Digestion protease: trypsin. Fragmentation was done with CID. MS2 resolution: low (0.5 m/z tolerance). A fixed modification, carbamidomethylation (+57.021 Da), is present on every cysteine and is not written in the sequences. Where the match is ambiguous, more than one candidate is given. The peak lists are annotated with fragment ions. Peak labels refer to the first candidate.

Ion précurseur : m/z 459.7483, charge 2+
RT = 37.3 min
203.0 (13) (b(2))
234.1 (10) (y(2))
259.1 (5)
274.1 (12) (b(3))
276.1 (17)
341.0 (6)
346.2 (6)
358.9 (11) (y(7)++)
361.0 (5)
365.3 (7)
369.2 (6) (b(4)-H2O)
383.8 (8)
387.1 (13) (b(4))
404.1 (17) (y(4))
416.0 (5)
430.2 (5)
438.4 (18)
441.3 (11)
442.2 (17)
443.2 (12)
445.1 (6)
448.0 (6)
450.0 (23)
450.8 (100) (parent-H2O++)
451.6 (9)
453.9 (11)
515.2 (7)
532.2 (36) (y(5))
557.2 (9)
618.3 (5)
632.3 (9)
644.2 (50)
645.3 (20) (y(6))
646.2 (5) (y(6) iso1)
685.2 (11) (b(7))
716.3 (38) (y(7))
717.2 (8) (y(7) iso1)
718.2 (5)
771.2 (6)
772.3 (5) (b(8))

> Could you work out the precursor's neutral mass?
Using (m/z − 1.00728) × 2, the mass is 917.482 Da.

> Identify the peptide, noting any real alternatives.
SDALQGLSK
Est. probability: 99%
Could also be: none

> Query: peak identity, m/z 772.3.
m/z 772.3, ion b(8), the first 8 residues (SDALQGLS), charge 1+.

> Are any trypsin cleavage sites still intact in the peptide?
None.